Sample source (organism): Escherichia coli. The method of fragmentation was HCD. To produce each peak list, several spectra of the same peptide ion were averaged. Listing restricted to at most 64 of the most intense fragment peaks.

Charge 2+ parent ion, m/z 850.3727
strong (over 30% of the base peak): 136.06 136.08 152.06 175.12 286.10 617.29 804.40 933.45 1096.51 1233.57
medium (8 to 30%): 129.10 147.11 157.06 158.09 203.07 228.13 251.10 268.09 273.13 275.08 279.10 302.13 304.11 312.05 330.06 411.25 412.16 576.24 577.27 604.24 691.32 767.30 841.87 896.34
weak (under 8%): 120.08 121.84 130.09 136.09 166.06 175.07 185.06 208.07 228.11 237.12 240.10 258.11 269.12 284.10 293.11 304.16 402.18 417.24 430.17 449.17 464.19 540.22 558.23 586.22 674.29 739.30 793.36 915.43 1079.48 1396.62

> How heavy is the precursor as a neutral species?
Multiplying (m/z − 1.00728) by 2 gives a neutral mass of 1698.731 Da.

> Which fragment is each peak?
[(1096.51, "y8"), (136.08, "imm(Y)"), (175.12, "y1"), (933.45, "y7"), (286.10, "b3-18"), (617.29, "y9^2"), (1233.57, "y9"), (804.40, "y6"), (604.24, "b5"), (576.24, "a5"), (691.32, "y5"), (304.11, "b3"), (767.30, "b6"), (412.16, "internal HYE-18"), (896.34, "b7"), (841.87, "precursor-17^2"), (203.07, "b2"), (228.13, "internal IN"), (275.08, "internal NC[+57.0215]"), (158.09, "y1-17"), (449.17, "b4-18"), (293.11, "internal YE"), (430.17, "internal HYE"), (175.07, "a2"), (739.30, "a6"), (304.16, "y2"), (674.29, "y5-17"), (402.18, "internal TYH"), (185.06, "b2-18"), (586.22, "b5-18"), (1079.48, "y8-17"), (915.43, "y7-18"), (417.24, "y3"), (464.19, "internal YHY")]

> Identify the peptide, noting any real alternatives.
DSTYHYEINC[+57.0215]LER
Certainty: almost certain
Next best: nothing close

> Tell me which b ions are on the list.
b2, b3, b5, b6 and b7.